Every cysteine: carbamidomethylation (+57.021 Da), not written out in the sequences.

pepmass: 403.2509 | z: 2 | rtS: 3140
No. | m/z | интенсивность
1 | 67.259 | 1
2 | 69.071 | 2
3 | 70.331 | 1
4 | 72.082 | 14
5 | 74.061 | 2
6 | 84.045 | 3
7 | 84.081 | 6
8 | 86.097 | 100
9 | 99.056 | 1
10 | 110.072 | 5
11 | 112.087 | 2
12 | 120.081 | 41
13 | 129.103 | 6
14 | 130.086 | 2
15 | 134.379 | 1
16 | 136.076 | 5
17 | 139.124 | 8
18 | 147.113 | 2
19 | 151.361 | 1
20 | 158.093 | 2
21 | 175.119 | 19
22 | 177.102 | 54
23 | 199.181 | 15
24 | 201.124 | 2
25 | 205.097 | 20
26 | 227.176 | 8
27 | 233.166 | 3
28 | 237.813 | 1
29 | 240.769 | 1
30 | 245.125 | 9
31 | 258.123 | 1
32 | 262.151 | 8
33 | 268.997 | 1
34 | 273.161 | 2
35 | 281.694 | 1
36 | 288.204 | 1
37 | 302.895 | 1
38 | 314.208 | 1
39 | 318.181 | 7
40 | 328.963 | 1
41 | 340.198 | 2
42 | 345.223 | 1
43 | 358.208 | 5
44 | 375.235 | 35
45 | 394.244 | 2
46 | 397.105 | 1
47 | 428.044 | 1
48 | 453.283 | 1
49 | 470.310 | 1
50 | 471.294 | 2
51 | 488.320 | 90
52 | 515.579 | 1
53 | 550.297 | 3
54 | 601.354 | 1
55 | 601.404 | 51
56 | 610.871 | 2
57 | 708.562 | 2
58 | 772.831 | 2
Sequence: GFILLSR
Estimated probability: 95%
Not ruled out: n/a
Mass error: +1.8 ppm
Explained intensity: 83%
Bonds covered: 5 of 6
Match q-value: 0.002
Residues the ladder does not order: G1-F2
Identified fragments:
imm L/I	86.097
y4	488.320
a2	177.102
y5	601.404
imm F	120.081
y3	375.235
b2	205.097
y1	175.119
IL-CO internal	199.181
y2-NH3	245.125
IL internal	227.176
y2	262.151
b3	318.181
y3-NH3	358.208
y4-NH3	471.294
y1-NH3	158.093
LS internal	201.124
imm R-NH3	112.087
parent-H2O^2+	394.244
y4-H2O	470.310
LLS internal	314.208

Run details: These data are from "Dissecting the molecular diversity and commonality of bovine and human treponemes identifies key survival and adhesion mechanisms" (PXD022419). Recorded for this sample: organism: Treponema phagedenis; material: cell pellet. Enzymatic digestion was performed using trypsin. The instrument was Q Exactive.